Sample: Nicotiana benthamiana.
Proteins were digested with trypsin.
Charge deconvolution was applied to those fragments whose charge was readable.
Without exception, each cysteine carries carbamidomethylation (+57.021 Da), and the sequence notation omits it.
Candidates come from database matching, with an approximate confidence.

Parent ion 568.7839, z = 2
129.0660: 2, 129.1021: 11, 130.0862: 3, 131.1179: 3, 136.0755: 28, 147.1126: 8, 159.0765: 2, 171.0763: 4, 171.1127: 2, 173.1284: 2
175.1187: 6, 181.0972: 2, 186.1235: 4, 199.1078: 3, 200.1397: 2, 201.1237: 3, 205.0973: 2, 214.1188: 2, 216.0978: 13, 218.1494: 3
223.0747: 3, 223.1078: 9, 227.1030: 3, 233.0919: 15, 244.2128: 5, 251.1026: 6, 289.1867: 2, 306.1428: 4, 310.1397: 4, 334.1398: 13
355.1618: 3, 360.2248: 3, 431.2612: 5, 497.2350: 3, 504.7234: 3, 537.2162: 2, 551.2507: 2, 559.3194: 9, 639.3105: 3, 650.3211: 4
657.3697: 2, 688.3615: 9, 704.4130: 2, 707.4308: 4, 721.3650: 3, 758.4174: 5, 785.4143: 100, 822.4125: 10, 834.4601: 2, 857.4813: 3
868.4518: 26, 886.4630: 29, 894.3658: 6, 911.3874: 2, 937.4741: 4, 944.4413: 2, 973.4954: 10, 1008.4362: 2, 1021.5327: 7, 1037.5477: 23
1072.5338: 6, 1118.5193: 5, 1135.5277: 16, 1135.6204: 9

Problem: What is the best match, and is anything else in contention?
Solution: YSTPEQAAAAK
Match confidence: 99%

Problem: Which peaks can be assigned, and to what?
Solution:
129.1021,y1-H2O
130.0862,y1-NH3
136.0755,imm. Y
147.1126,y1
171.1127,internal-TP-CO
181.0972,internal-TP-H2O
199.1078,internal-TP
200.1397,y2-H2O
201.1237,y2-NH3
214.1188,internal-AAA
218.1494,y2
223.1078,a2
227.1030,internal-PE
233.0919,b2-H2O
251.1026,b2
289.1867,y3
334.1398,b3-H2O
355.1618,internal-PEQ
360.2248,y4
431.2612,y5
497.2350,internal-PEQAA
559.3194,y6
688.3615,y7
785.4143,y8
868.4518,y9-H2O
886.4630,y9
973.4954,y10

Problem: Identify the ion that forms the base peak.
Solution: The m/z 785.4143 peak is y8, meaning the last 8 residues (PEQAAAAK), charge 1+.

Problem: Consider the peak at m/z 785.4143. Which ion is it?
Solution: For m/z 785.4143, the assignment is y8: the last 8 residues (PEQAAAAK), charge 1+.

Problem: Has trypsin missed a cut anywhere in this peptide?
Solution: Missed cleavages: none.